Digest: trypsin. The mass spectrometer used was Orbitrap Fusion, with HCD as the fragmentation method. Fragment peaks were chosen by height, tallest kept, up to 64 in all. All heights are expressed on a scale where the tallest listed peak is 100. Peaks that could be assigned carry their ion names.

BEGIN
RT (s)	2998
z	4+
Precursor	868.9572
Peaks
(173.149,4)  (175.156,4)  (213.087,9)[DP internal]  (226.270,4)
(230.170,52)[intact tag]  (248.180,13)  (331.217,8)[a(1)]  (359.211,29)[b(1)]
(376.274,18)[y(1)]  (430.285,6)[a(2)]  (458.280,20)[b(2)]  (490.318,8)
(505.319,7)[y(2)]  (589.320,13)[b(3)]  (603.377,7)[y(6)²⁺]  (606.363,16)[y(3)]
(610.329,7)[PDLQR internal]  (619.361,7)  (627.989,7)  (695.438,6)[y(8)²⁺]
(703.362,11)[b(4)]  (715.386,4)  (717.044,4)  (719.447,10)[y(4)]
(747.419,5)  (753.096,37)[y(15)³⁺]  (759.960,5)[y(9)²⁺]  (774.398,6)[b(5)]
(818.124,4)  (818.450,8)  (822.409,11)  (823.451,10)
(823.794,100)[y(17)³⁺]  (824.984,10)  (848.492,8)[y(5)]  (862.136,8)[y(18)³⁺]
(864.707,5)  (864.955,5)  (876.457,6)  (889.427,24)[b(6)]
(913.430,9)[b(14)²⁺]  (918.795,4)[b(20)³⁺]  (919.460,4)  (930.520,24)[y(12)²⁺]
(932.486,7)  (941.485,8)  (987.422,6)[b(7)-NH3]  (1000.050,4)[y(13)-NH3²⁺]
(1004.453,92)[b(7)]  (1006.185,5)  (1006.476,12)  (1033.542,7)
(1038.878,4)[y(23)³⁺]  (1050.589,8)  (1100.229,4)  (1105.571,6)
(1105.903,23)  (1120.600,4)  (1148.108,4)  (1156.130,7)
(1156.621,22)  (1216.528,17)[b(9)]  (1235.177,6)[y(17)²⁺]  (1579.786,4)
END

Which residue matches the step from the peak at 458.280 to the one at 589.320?
Measured gap 131.040 versus residue mass 131.040: a match to methionine (M).

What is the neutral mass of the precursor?
Take the m/z, subtract 1.00728, multiply what remains by 4, and you get 3471.800 Da.

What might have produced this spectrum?
(+229.16)-EVMNADDPDLQRPDEEAIK(+229.16)EITEK(+229.16)
Conf.: 99%

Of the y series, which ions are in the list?
y1, y2, y3, y4, y5, y6, y8, y9, y12, y15, y17, y18 and y23.

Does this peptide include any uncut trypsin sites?
missed=1; after K19.

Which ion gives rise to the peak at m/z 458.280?
Identity of m/z 458.280: b(2) - the first 2 residues (EV), charge 1+.